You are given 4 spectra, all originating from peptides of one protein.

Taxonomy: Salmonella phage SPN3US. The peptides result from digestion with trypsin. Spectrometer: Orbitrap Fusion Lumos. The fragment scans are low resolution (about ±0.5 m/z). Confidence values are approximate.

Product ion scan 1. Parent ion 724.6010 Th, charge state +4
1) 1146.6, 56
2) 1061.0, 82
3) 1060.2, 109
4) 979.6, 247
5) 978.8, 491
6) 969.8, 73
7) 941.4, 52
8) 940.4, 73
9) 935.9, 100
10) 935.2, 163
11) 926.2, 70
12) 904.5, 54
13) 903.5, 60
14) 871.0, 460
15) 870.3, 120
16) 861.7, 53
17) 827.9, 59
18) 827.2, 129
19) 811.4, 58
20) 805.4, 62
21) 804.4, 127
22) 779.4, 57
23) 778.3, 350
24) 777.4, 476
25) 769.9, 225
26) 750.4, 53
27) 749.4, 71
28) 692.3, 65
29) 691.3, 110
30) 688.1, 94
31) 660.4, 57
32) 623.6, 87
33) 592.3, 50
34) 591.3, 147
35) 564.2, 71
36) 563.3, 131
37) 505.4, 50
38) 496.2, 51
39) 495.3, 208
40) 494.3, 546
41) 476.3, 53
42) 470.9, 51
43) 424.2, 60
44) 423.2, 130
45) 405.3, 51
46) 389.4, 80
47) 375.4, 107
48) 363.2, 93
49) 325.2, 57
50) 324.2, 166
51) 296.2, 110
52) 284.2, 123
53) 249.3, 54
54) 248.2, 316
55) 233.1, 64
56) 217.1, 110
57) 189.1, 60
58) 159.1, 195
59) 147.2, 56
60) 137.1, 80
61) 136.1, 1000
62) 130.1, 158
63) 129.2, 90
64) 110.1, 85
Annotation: 147.2 is y1, 248.2 is y2, 363.2 is y3, 563.3 is y5, 691.3 is y6, 804.4 is y7, 903.5 is y8, 1146.6 is y10, 688.1 is y12^2, 769.9 is y13^2, 827.2 is y14^2, 870.3 is y15^2, 935.2 is y16^2, 978.8 is y17^2, 1060.2 is y18^2, 324.2 is b2, 423.2 is b3, 494.3 is b4, 591.3 is b5, 777.4 is b6, 389.4 is b6^2, 940.4 is b7, 470.9 is b7^2, 129.2 is y1-18, 130.1 is y1-17, 749.4 is a6, 296.2 is a2 or b5^2, 623.6 is y11^2 or y16^3, 110.1 is Imm-H, 136.1 is Imm-Y, 159.1 is Imm-W, 495.3 is b4 iso1, 592.3 is b5 iso1, 692.3 is y6 iso1, 805.4 is y7 iso1, 941.4 is b7 iso1
Sequence: HWVAPWYSESDYEVDKVIQSLDTK, probability 99%

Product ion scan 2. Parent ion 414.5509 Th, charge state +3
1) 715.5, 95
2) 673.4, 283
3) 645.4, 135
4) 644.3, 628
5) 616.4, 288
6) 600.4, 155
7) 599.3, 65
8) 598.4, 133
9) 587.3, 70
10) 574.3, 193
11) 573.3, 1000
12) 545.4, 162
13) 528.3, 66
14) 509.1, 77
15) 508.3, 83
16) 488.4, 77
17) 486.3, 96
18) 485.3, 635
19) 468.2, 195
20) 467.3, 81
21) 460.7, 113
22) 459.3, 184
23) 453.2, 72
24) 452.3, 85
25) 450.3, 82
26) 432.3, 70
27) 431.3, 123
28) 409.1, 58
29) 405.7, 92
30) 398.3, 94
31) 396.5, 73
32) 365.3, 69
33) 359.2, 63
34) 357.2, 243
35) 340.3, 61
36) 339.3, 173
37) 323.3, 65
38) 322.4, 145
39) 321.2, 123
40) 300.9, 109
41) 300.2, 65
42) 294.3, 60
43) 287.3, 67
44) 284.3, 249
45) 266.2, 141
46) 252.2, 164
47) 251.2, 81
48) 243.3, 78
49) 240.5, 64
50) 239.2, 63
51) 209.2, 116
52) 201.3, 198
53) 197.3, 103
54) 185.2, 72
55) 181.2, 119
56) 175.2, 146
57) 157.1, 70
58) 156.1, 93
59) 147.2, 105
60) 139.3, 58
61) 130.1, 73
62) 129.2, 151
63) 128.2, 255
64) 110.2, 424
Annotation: 147.2 is y1, 284.3 is y2, 398.3 is y3, 485.3 is y4, 243.3 is y4^2, 598.4 is y5, 209.2 is b2, 459.3 is b4, 573.3 is b5, 287.3 is b5^2, 644.3 is b6, 266.2 is y2-18, 467.3 is y4-18, 468.2 is y4-17, 181.2 is a2, 294.3 is a3, 431.3 is a4, 110.2 is Imm-H, 486.3 is y4 iso1, 574.3 is b5 iso1, 599.3 is y5 iso1, 645.4 is b6 iso1
Sequence: [Gln->pyro-Glu]-QPLHNALSNHK, probability 99%

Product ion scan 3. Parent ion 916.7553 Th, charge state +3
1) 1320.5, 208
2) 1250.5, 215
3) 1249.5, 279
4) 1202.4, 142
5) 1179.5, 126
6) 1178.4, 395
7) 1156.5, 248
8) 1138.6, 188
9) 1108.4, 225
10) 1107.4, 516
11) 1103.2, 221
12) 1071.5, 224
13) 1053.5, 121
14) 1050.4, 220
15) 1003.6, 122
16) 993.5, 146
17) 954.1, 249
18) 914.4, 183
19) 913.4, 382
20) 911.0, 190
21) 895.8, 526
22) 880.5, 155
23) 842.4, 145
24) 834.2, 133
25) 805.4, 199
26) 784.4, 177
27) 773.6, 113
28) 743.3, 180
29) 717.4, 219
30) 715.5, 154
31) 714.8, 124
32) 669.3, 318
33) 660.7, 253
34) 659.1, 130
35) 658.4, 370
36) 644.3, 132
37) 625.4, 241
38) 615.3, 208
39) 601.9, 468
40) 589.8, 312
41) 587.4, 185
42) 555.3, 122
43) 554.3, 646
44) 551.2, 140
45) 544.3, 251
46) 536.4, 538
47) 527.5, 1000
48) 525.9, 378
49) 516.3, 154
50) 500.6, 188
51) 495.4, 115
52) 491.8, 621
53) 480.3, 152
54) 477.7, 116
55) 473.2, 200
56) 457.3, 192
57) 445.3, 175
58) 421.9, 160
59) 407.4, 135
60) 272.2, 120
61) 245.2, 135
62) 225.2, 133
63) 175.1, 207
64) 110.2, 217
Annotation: 175.1 is y1, 554.3 is y4, 669.3 is y5, 784.4 is y6, 1050.4 is y8, 525.9 is y8^2, 1107.4 is y9, 1178.4 is y10, 589.8 is y10^2, 1249.5 is y11, 625.4 is y11^2, 1320.5 is y12, 717.4 is y13^2, 954.1 is y18^2, 1003.6 is y19^2, 1103.2 is y21^2, 1138.6 is y22^2, 805.4 is y23^3, 834.2 is y24^3, 473.2 is b4, 544.3 is b5, 615.3 is b6, 743.3 is b7, 842.4 is b8, 421.9 is b8^2, 1071.5 is b11, 536.4 is b11^2, 1202.4 is b12, 601.9 is b12^2, 658.4 is b13^2, 714.8 is b14^2, 1053.5 is b11-18, 457.3 is b9^2 or y7^2, 516.3 is y14^3 or a5, 913.4 is y7 or b9, 911.0 is prec-18^3, 110.2 is Imm-H, 555.3 is y4 iso1, 1108.4 is y9 iso1, 1179.5 is y10 iso1
Sequence: TM[Oxidation]SHAAQVASAMILAAAGHEDDFMTR, probability 99%

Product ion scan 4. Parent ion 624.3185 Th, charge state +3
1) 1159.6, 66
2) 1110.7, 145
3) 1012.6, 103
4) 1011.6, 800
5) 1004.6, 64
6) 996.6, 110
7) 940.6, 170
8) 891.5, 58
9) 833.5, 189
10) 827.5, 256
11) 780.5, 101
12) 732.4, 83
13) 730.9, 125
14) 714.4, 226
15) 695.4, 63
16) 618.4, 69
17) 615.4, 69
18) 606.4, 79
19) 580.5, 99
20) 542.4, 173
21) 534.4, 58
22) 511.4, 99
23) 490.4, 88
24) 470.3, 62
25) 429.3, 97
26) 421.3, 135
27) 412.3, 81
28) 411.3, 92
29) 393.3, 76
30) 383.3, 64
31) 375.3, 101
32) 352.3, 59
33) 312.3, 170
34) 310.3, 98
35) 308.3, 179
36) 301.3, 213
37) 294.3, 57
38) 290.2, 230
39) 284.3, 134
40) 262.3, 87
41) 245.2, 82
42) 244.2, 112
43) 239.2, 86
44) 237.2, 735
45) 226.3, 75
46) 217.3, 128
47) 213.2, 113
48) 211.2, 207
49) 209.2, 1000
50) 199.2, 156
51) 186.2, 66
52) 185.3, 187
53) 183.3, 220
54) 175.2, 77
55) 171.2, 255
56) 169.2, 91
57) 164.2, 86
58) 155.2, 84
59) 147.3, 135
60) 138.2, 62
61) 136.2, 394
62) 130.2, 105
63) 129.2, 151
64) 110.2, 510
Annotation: 147.3 is y1, 262.3 is y2, 375.3 is y3, 490.4 is y4, 732.4 is y6, 833.5 is y7, 996.6 is y8, 1159.6 is y9, 580.5 is y9^2, 695.4 is y11^2, 730.9 is y12^2, 780.5 is y13^2, 199.2 is b2, 312.3 is b3, 411.3 is b4, 129.2 is y1-18, 244.2 is y2-18, 714.4 is y6-18, 294.3 is b3-18, 393.3 is b4-18, 429.3 is b8-18^2, 171.2 is a2, 284.3 is a3, 383.3 is a4, 136.2 is Imm-Y
Sequence: TPLVATEYYTNKDLDK, probability 99%

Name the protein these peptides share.
Putative major capsid protein (SPN3US_0075, G5DEG8).

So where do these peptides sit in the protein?
TMSHAAQVASAMILAAAGHEDDFMTR (68-93), TPLVATEYYTNKDLDK (124-139), QPLHNALSNHK (203-213), HWVAPWYSESDYEVDKVIQSLDTK (534-557).

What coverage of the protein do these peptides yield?
Of the 766 residues in the protein, the peptides cover 77, or 10%.